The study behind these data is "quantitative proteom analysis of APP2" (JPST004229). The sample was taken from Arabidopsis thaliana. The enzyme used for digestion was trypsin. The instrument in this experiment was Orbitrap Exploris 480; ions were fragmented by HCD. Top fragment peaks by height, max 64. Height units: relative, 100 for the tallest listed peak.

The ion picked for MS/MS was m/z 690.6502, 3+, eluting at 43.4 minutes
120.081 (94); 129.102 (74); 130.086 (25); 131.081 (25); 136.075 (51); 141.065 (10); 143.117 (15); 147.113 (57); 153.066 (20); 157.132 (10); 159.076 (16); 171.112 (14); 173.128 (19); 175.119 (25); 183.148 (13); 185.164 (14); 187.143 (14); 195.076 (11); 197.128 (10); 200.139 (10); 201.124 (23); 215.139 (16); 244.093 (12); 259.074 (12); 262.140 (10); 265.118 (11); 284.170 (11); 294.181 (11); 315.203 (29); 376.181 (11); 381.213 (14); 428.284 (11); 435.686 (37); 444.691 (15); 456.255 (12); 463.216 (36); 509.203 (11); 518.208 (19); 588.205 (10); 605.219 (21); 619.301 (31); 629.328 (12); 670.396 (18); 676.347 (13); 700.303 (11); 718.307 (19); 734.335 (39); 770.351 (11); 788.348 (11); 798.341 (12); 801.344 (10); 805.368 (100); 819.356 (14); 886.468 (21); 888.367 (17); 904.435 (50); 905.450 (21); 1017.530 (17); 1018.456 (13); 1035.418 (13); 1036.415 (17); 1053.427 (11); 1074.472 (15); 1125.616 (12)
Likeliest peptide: QM(ox)AEEITSM(ox)LVADGVSNDK (0.99)
Precursor mass error: -0.2 ppm
Intensity explained: 46%
Bond coverage: 12 of 18
From protein: F9L1.8 protein (FNRL, Q9XI55)
Location: 272-290
Organism: Arabidopsis thaliana
Identified fragments: 129.102: y_1-H2O, 130.086: y_1-NH3, 147.113: y_1, 244.093: int(ADG), 259.074: b_2-NH3, 262.140: y_2, 376.181: y_3, 463.216: y_4, 588.205: b_5-NH3, 605.219: b_5, 619.301: y_6, 700.303: b_6-H2O, 718.307: b_6, 734.335: y_7, 788.348: y_8-NH3, 801.344: b_7-H2O, 805.368: y_8, 819.356: b_7, 888.367: b_8-H2O, 904.435: y_9, 1017.530: y_10, 1035.418: b_9-H2O, 1036.415: b_9-H2O M+1, 1053.427: b_9